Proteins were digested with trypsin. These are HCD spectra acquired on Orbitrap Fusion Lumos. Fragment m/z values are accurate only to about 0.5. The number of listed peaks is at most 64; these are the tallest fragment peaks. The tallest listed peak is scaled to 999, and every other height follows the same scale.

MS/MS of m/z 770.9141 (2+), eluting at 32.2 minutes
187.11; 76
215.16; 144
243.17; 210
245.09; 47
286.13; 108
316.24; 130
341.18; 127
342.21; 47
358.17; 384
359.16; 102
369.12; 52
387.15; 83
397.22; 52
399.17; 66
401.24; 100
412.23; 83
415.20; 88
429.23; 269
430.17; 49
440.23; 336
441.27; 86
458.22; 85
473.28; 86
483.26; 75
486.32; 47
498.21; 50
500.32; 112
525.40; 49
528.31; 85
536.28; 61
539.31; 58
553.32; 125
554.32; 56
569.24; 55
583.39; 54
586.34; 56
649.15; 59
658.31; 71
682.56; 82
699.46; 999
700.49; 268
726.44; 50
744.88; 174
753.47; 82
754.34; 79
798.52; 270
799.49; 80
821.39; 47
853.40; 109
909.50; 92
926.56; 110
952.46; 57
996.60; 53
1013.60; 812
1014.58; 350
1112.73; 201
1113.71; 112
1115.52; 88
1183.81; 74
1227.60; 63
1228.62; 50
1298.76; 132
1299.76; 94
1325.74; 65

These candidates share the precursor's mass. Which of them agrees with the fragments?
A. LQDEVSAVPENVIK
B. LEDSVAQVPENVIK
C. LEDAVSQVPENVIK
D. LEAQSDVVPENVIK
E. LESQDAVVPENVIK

C

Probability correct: 99%
Interpreted peaks: y4 (473.28), y6 (699.46), y7 (798.52), y8 (926.56), y9 (1013.60), y10 (1112.73), y11 (1183.81), y12 (1298.76), b2 (243.17), b3 (358.17), b4 (429.23), b5 (528.31), y8-17 (909.50), y9-17 (996.60), y11-18^2 (583.39), b4-17 (412.23), b7-17 (726.44), a2 (215.16), a4 (401.24), a5 (500.32), b3-17 or y3-18 (341.18), b4 M+1 (430.17), y6 M+1 (700.49), y7 M+1 (799.49), y9 M+1 (1014.58), y10 M+1 (1113.71), y12 M+1 (1299.76)